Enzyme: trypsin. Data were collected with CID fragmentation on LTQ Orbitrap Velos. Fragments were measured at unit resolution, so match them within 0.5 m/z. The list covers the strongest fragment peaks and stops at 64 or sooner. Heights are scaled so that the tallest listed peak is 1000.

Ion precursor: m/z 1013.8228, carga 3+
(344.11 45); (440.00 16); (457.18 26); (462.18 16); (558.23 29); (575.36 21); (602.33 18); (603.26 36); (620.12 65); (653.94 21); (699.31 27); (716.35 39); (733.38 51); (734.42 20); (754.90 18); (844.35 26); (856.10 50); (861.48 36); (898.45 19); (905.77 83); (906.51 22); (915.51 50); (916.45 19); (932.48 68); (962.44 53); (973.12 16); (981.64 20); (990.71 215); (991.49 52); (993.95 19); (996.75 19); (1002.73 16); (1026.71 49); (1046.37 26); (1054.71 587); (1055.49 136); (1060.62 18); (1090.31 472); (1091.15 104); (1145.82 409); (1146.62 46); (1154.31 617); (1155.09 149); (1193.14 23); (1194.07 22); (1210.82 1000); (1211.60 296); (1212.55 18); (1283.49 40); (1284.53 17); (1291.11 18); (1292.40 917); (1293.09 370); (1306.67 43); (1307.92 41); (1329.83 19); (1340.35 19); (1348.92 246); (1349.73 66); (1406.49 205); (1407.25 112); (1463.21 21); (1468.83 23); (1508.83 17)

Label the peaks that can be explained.
mz,ion
1306.67,y11
653.94,y11^2+
905.77,y16^2+
990.71,y18^2+ +GI
1054.71,y20^2+ +GA
1090.31,y21^2+ +A
1154.31,y22^2+ +Q
1210.82,y23^2+ +I
1292.40,y24^2+ +Y
1348.92,y25^2+ +L
1406.49,y26^2+ +D
1463.21,y27^2+ +N
344.11,b3 +NND
457.18,b4 +L
620.12,b5 +Y
733.38,b6 +I
861.48,b7 +Q
932.48,b8 +A
981.64,y18-18^2+
603.26,b5-17
716.35,b6-17
844.35,b7-17
915.51,b8-17
734.42,b6 iso1
916.45,b8-17 iso1

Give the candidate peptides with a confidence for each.
NNDLYIQAGAGIVSDSDPAKEYQETVNK
Assignment confidence: 0.99
Alternatives: nothing close